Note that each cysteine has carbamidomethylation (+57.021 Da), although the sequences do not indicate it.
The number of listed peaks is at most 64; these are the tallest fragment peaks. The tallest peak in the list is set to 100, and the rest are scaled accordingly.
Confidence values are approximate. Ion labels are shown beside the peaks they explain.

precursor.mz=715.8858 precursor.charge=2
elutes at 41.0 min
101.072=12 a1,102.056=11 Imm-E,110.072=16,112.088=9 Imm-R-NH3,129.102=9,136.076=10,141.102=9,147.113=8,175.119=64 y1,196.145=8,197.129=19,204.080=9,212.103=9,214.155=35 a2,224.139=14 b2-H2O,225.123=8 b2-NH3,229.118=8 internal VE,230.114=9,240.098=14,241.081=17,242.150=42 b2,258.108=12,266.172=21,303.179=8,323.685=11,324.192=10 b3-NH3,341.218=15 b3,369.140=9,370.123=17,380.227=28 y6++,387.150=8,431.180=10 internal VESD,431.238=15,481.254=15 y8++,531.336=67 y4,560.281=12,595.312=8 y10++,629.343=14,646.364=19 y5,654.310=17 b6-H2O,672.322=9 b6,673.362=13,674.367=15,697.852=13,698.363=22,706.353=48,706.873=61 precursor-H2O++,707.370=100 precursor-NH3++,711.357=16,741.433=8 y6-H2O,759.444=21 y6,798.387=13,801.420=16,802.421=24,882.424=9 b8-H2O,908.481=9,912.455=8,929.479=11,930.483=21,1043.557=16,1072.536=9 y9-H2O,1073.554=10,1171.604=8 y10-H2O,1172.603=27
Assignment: QLVESDIN[+0.9840]SLRR (firm)
Elemental formula: C59H103N19O22
Intensity explained: 53%
Protein's organism: Homo sapiens
Stretches of unproven order: Q1-L2, S5-D6, S9-R11

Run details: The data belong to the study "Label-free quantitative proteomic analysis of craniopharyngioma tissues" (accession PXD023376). Species of origin: Homo sapiens. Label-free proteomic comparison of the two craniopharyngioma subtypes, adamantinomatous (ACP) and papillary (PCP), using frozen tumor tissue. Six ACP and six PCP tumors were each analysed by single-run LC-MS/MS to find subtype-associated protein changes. Frozen tumor tissue digested with trypsin; label-free nanoLC-MS/MS on Ultimate 3000 RSLC with EASY-Spray C18 50 cm column coupled to Q Exactive Plus, data-dependent top-15 HCD acquisition. Sample details: material: tumor tissue; clinical group: adamantinomatous craniopharyngioma. Digestion was done with trypsin. MS/MS on Q Exactive Plus, fragmentation by HCD.